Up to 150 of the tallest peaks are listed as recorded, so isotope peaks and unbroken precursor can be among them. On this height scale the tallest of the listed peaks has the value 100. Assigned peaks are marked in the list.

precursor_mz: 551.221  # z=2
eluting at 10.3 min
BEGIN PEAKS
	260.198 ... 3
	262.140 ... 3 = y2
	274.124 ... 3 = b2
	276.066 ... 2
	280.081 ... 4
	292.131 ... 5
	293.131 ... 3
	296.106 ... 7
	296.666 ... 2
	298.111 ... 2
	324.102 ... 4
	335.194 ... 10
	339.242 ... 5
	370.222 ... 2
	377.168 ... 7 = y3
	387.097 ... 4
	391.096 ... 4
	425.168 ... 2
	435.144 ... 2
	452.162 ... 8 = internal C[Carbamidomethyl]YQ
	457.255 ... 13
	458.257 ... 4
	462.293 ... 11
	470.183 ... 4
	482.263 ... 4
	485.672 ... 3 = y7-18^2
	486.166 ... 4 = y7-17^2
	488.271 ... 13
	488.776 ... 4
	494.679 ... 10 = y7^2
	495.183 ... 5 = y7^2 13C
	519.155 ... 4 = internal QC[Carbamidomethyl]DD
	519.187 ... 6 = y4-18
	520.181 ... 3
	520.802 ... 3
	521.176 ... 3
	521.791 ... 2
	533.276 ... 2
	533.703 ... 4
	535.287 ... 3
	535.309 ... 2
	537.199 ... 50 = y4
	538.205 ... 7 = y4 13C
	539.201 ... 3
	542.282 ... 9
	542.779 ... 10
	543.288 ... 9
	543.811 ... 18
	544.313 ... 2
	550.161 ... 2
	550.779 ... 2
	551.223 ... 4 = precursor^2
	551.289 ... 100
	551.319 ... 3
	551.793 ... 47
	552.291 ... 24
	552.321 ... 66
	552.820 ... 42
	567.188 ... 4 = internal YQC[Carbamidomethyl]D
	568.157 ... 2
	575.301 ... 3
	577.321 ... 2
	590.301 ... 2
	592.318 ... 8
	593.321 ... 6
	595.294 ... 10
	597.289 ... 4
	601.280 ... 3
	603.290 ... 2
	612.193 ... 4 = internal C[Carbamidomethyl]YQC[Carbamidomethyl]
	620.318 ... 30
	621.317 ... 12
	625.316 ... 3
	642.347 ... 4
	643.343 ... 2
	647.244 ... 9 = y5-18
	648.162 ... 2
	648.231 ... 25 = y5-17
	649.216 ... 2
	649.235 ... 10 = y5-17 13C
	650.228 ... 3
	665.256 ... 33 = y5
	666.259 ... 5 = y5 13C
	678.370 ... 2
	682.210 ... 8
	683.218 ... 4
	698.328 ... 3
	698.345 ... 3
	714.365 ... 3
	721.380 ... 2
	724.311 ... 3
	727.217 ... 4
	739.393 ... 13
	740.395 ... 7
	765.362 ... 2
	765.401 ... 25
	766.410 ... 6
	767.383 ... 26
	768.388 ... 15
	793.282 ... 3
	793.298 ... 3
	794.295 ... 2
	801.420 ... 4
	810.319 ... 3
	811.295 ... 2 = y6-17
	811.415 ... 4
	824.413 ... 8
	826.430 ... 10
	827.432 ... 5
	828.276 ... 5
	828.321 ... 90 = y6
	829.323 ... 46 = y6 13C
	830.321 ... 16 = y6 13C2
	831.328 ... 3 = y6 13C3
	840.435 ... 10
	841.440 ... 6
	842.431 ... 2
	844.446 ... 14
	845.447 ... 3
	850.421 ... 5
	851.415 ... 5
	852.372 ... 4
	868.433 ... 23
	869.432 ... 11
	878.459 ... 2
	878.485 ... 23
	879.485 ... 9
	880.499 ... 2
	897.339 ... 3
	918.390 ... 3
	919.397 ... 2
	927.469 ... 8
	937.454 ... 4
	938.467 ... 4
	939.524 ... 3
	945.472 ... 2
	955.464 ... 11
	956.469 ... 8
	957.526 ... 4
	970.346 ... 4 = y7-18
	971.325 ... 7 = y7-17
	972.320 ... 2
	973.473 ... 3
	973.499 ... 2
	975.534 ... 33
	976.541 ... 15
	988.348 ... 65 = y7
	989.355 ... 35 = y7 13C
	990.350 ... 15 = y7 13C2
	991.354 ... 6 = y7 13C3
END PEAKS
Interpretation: IC[Carbamidomethyl]YQC[Carbamidomethyl]DDK
Estimated probability: 0.99
PTMs: carbamidomethylation on C2 and carbamidomethylation on C5
Formula: C44H68N12O17S2
Calculated mass: 1100.4267 Da
Explained intensity: 34%
Bonds covered: 6 of 7
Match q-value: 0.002
Stretches of unproven order: D7-K8

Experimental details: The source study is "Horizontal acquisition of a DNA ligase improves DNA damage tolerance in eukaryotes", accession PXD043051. The origin of the sample is Adineta vaga. Experimental condition: material: whole animal soluble protein extract. The digest was prepared with trypsin. Acquired on timsTOF Pro.